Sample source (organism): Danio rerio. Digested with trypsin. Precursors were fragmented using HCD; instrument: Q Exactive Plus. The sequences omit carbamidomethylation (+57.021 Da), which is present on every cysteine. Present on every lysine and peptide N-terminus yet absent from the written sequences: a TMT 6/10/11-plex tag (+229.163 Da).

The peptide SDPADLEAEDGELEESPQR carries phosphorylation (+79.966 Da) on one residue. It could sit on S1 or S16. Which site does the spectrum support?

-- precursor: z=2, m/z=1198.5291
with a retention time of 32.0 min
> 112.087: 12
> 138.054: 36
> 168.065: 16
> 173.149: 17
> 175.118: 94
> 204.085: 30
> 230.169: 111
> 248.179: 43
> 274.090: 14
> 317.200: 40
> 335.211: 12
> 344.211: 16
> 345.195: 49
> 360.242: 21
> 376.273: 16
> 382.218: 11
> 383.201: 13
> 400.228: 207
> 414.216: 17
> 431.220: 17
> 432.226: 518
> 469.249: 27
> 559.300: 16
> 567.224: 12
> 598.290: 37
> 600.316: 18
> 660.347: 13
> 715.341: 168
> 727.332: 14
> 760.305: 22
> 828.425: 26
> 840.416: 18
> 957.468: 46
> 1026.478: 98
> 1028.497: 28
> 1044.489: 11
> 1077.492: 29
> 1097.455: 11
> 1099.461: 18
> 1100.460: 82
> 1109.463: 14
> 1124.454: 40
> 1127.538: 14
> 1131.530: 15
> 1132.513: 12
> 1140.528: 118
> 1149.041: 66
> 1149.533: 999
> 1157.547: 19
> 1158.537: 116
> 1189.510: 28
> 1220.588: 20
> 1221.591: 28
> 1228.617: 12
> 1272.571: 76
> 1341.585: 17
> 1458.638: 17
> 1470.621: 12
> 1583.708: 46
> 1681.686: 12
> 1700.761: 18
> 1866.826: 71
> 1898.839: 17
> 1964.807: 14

Compatible with b2 at 432.226, b5 at 715.341 and b10 at 1272.571: S16. Not compatible: S1. The modification is on S16: SDPADLEAEDGELEES[+79.9663]PQR.

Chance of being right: 90%
Assigned peaks: 175.118 = y1, 400.228 = y3, 567.224 = y4, 1124.454 = y9, 1681.686 = y14, 1964.807 = y17, 317.200 = b1, 432.226 = b2, 600.316 = b4, 715.341 = b5, 828.425 = b6, 957.468 = b7, 1028.497 = b8, 1157.547 = b9, 1272.571 = b10, 1458.638 = b12, 1700.761 = b14, 382.218 = y3-H2O, 383.201 = y3-NH3, 469.249 = y4-H3PO4, 598.290 = y5-H3PO4, 727.332 = y6-H3PO4, 840.416 = y7-H3PO4, 1026.478 = y9-H3PO4, 1341.585 = y12-H3PO4, 1470.621 = y13-H3PO4, 1583.708 = y14-H3PO4, 1866.826 = y17-H3PO4, 414.216 = b2-H2O, 1898.839 = b16-H3PO4, 1149.533 = prec-H3PO4^2, 1189.510 = prec-H2O^2, 112.087 = immonium R-NH3, 230.169 = cleaved tag